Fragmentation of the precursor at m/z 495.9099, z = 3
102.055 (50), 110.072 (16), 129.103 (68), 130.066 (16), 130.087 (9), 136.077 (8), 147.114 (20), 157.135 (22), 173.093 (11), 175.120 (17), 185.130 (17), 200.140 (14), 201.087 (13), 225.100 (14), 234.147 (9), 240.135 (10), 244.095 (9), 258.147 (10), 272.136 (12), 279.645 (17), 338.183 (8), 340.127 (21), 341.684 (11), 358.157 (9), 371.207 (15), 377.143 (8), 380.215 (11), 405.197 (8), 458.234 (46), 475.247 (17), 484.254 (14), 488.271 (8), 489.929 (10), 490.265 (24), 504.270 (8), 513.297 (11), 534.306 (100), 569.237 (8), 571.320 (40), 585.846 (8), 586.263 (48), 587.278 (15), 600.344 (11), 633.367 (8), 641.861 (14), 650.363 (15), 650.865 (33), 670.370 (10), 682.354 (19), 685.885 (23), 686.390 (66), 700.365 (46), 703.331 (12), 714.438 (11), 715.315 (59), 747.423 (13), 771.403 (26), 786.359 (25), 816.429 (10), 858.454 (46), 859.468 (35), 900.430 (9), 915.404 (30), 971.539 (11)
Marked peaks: y1 = 147.11; y2 = 234.15; y3 = 371.21; y4 = 458.23; y5 = 571.32; y6 = 700.37; y7 = 771.40; y8 = 900.43; b2 = 272.14; b4 = 586.26; b5 = 715.32; b5++ = 358.16; b6 = 786.36; b7 = 915.40; y1-H2O = 129.10; y1-NH3 = 130.09; y6-H2O = 682.35; y6-H2O++ = 341.68; b4-NH3 = 569.24; int. LSH = 338.18; immonium E = 102.06; immonium H = 110.07
Top candidate: DRWQEAELSHSK, 0.99
Modifications: none
Intensity explained: 44%
Bond coverage: 9 of 11
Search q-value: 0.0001
Measured neutral mass: 1484.708 Da
Order taken from the database: D1-R2, W3-Q4
Probable second peptide in the scan: IAEAKLPKEVEEK (3+, m/z 495.29): b2 = 185.13; y3 = 405.20; y4 = 504.27; y7 = 858.45; y8 = 971.54

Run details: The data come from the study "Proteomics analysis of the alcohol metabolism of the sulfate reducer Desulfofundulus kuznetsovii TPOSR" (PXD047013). Species of origin: Desulfofundulus sp. TPOSR. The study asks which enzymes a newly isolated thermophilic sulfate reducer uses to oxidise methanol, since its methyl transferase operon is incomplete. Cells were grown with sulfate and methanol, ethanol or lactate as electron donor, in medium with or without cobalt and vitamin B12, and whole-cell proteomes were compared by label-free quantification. Sample conditions: strain: TPOSR (DSM 110707); genome: GCF_011393055.1; material: cells; treatment: lactate (20 mM) as electron donor; time: mid-exponential phase. Protein digestion was performed with trypsin. The fragmentation method was HCD, and the measurements were made on Orbitrap Exploris 480.